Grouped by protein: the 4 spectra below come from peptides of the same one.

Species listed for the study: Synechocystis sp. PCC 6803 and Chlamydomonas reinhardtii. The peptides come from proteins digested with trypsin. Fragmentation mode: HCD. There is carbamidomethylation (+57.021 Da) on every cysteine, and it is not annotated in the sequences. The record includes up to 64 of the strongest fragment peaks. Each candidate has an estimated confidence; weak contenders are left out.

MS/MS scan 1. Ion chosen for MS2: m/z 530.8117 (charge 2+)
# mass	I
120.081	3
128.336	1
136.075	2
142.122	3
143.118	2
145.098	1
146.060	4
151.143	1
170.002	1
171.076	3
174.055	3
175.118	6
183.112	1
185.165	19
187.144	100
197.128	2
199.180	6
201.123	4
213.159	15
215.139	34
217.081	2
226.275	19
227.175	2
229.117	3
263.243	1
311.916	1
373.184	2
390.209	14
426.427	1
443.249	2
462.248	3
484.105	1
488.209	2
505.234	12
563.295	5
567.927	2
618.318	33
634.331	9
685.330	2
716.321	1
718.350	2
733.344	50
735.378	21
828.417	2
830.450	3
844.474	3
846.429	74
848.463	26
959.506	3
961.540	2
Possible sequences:
  VLLTATGVMR, probability 99%
Annotated peaks:
y1 175.12
a2 185.17
b2 213.16
y4 462.25
y5 563.30
y6 634.33
y7-NH3 718.35
y7 735.38
y8-H2O 830.45
y8 848.46
y9 961.54

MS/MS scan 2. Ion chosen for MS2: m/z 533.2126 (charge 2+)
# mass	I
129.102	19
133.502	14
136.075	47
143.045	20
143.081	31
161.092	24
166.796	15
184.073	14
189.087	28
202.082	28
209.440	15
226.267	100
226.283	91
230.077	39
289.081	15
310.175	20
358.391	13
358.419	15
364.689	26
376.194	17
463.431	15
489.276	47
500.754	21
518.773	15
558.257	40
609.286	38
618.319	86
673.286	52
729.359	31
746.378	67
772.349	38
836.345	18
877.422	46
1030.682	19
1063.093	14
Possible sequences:
  NDYDTM(ox)YK, probability 99%
Annotated peaks:
y1-H2O 129.10
imm(Y) 136.08
a2 202.08
b2 230.08
y2 310.18
y4 558.26
y5-CH4SO 609.29
y5 673.29
y6-CH4SO 772.35
y6 836.35

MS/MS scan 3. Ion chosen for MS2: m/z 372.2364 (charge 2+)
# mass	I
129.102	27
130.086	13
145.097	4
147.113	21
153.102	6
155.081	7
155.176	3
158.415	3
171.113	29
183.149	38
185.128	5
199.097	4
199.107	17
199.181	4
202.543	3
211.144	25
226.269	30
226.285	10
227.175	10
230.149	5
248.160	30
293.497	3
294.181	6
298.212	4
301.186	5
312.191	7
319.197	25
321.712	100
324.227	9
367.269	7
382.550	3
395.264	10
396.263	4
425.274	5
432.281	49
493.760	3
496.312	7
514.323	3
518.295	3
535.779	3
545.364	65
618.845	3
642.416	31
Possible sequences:
  TPLLATK, probability 99%
Annotated peaks:
y1-H2O 129.10
y1-NH3 130.09
y1 147.11
a2 171.11
int PL-CO 183.15
int LA 185.13
b2 199.11
int LL-CO 199.18
int PL 211.14
int LL 227.18
y2-H2O 230.15
y2 248.16
b3-H2O 294.18
int LLA 298.21
y3-H2O 301.19
b3 312.19
y3 319.20
y6++ 321.71
int PLL 324.23
int PLLA 395.26
b4 425.27
y4 432.28
b5 496.31
y5 545.36
y6 642.42

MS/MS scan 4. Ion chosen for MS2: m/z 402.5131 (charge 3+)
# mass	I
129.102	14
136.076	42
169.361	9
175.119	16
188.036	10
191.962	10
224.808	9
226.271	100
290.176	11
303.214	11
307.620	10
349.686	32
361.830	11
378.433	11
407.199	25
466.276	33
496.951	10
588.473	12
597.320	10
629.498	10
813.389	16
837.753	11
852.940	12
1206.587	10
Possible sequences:
  NDYDTMYKR, probability 99%
Annotated peaks:
imm(Y) 136.08
y1 175.12
y2 303.21
y5++ 349.69
y6++ 407.20
y3 466.28
y4 597.32
y6 813.39

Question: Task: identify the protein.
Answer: Acetyl-coenzyme A synthetase (CHLRE_07g353450v5, A8JFR9, Chlamydomonas reinhardtii).

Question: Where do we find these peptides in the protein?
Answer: TPLLATK (21-27), NDYDTMYK (28-35), NDYDTMYKR (28-36), VLLTATGVMR (193-202).

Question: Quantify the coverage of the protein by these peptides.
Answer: Coverage: 26 of 667 residues, 4%.